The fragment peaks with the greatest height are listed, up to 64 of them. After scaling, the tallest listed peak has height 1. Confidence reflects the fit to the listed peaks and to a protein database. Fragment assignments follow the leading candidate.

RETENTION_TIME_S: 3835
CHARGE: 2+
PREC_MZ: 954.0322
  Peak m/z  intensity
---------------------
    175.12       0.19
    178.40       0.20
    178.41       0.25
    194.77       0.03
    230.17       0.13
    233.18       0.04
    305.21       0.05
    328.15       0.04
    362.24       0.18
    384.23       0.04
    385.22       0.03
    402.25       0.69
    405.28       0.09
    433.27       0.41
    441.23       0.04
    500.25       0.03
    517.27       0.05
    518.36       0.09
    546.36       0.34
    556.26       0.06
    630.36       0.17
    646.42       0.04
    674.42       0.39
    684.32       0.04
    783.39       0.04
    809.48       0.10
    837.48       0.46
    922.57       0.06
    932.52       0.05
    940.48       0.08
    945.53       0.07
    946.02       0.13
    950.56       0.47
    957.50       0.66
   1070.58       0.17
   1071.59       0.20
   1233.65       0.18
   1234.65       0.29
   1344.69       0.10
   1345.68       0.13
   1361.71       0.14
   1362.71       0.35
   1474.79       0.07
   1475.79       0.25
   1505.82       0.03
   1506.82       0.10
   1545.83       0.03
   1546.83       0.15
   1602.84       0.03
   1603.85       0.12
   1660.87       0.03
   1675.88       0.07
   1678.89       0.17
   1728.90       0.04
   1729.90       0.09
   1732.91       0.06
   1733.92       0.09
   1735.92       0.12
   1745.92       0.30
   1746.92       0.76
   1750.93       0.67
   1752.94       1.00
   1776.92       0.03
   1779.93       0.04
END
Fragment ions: y1 at 175.12, y3 at 402.25, y4 at 517.27, y5 at 630.36, y8 at 957.50, y9 at 1070.58, y10 at 1233.65, y11 at 1361.71, y12 at 1474.79, y13 at 1545.83, b1 at 362.24, b2 at 433.27, b3 at 546.36, b4 at 674.42, b5 at 837.48, b6 at 950.56, b11 at 1505.82, y3-H2O at 384.23, y3-NH3 at 385.22, y4-NH3 at 500.25, y8-NH3 at 940.48, y11-NH3 at 1344.69, a2 at 405.28, a3 at 518.36, a4 at 646.42, a5 at 809.48, a6 at 922.57, internal PTE at 328.15, internal IPTE at 441.23, internal PTELD at 556.26, internal PTELDQ at 684.32, cleaved tag at 305.21, y9 iso1 at 1071.59, y11-NH3 iso1 at 1345.68
Sequence: [TMTpro]-GAIQYIPTELDQVR 99%
Modifications: a TMTpro tag on the N-terminus; Chemical formula: C79[13C]7H140N20[15N]2O26; Explained intensity: 51%; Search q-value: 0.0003; From protein: Eukaryotic translation initiation factor 3 subunit M (EIF3M, Q7L2H7); Residues: 135-148; Taxon: Homo sapiens

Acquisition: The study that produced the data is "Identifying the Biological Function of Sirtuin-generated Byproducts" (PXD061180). The sample is from Homo sapiens. The sample: strain: HCT116; material: cell lysate; extract: soluble fraction after 48-58 °C heat gradient; multiplexed treatments: water control, O-acetyl-ADP-ribose, ADP-ribose, nicotinamide, NAD, AMP (1 mM each). Digestion enzyme: trypsin. Note that the data were acquired on Orbitrap Fusion Lumos with HCD fragmentation.